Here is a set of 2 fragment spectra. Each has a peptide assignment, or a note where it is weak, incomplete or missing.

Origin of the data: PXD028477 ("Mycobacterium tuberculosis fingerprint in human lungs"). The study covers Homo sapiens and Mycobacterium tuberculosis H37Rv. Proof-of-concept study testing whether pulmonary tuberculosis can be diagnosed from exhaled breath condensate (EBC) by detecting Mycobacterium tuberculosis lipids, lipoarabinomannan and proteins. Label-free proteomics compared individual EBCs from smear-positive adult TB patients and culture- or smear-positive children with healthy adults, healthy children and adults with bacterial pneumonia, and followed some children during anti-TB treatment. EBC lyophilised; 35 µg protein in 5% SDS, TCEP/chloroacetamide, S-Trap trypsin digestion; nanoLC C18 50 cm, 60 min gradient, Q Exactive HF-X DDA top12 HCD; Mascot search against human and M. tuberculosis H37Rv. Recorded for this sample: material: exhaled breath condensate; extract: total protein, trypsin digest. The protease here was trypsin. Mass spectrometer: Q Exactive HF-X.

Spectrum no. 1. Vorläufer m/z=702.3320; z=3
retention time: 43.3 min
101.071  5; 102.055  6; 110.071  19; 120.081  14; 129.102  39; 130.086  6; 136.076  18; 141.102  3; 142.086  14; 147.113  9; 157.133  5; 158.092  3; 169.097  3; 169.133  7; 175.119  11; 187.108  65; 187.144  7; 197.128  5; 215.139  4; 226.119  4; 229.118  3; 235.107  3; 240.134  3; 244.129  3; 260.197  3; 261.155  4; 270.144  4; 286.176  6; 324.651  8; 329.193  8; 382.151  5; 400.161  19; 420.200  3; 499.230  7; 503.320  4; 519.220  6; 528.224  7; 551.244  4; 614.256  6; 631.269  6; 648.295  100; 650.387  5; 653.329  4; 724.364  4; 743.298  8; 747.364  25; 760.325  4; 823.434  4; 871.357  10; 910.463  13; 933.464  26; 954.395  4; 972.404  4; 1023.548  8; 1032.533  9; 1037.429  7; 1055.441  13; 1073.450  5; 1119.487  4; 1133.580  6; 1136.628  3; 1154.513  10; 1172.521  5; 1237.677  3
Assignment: DFHVDEQTTVK(cm)VPMMNR, probability 0.75
Interpreted peaks:
  175.119 y1 +R
  420.200 y3 +MN
  551.244 y4 +M
  648.295 y5 +P
  324.651 y5^2
  747.364 y6 +V
  933.464 y7 +K(cm)
  1032.533 y8 +V
  1133.580 y9 +T
  400.161 b3 +DFH
  499.230 b4 +V
  614.256 b5 +D
  743.298 b6 +E
  871.357 b7 +Q
  972.404 b8 +T
  1073.450 b9 +T
  1172.521 b10 +V
  158.092 y1-NH3
  631.269 y5-NH3
  382.151 b3-H2O
  954.395 b8-H2O
  1055.441 b9-H2O
  528.224 b9-H2O^2
  1154.513 b10-H2O
  235.107 a2
  169.133 internal-VP-CO
  197.128 internal-VP
  286.176 internal-VK(cm)
  101.071 imm. Q
  102.055 imm. E
  110.071 imm. H
  120.081 imm. F

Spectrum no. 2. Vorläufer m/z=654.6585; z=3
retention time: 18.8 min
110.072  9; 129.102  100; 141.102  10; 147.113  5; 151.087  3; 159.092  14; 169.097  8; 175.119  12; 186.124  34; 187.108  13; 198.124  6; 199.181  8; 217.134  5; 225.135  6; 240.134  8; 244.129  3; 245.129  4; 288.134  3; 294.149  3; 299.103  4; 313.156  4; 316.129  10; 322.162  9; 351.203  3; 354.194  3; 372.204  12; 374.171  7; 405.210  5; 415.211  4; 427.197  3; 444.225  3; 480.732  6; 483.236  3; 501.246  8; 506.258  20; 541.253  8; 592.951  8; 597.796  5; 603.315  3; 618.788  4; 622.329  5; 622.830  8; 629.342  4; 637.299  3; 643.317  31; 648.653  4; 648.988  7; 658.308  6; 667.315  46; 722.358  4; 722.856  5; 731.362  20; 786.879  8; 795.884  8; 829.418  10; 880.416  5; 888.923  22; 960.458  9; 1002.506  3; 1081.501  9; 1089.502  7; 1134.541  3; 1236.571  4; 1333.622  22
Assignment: GKWEKPFEMK(cm)HTTER, probability 0.75
Interpreted peaks:
  175.119 y1 +R
  405.210 y3 +TE
  506.258 y4 +T
  643.317 y5 +H
  322.162 y5^2
  829.418 y6 +K(cm)
  415.211 y6^2
  960.458 y7 +M
  480.732 y7^2
  1089.502 y8 +E
  1236.571 y9 +F
  618.788 y9^2
  1333.622 y10 +P
  667.315 y10^2
  731.362 y11^2 +K
  795.884 y12^2 +E
  888.923 y13^2 +W
  592.951 y13^3
  186.124 b2 +GK
  372.204 b3 +W
  501.246 b4 +E
  629.342 b5 +K
  1002.506 b8 +PFE
  313.156 y5-H2O^2
  658.308 y10-H2O^2
  722.358 y11-H2O^2
  722.856 y11-NH3^2
  786.879 y12-H2O^2
  880.416 y13-NH3^2
  169.097 b2-NH3
  354.194 b3-H2O
  483.236 b4-H2O
  648.653 parent-H2O^3
  648.988 parent-NH3^3
  217.134 internal-PF-CO
  245.129 internal-PF
  288.134 internal-WE-CO
  316.129 internal-WE
  374.171 internal-PFE
  444.225 internal-KWE
  110.072 imm. H
  159.092 imm. W